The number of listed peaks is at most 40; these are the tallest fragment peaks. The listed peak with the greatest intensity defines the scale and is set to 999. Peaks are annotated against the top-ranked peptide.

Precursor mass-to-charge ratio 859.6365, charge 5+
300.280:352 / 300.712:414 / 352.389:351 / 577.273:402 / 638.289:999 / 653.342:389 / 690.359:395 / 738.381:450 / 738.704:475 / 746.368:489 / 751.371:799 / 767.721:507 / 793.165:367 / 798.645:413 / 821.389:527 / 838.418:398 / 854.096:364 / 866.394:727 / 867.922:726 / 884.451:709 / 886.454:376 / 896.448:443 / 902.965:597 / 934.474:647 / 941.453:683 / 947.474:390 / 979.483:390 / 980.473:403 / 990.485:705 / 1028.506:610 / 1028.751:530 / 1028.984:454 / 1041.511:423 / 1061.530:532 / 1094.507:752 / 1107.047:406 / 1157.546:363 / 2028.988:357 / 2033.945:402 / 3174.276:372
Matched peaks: y4+ at 577.273 | y5+ at 690.359 | y6+ at 821.389 | y7+ at 934.474 | y10++ at 653.342 | y12++ at 746.368 | y15++ at 867.922 | y16++ at 941.453 | y18++ at 1041.511 | y27+++ at 1061.530 | b9+ at 884.451 | b20++ at 1107.047 | b20+++ at 738.381 | b23+++ at 854.096
Sequence: AIFTGHSAVVEDVAWHLLHESLFGSVADDQKLMIWDTR, probability 90%
Modified residues: none | Precursor error: +3.4 ppm | Share of listed intensity explained: 36% | Backbone bonds with an ion: 11 of 37 | Protein match: Histone-binding protein RBBP7 (RBBP7, Q16576)

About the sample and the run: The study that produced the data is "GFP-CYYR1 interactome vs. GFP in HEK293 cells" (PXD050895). Organism(s): Homo sapiens. Recorded for this sample: strain: HEK293; material: cell lysate; extract: GFP-Trap affinity pull-down. Peptides were produced with trypsin as the protease. Fragmentation was carried out by HCD, with Q Exactive HF-X as the instrument.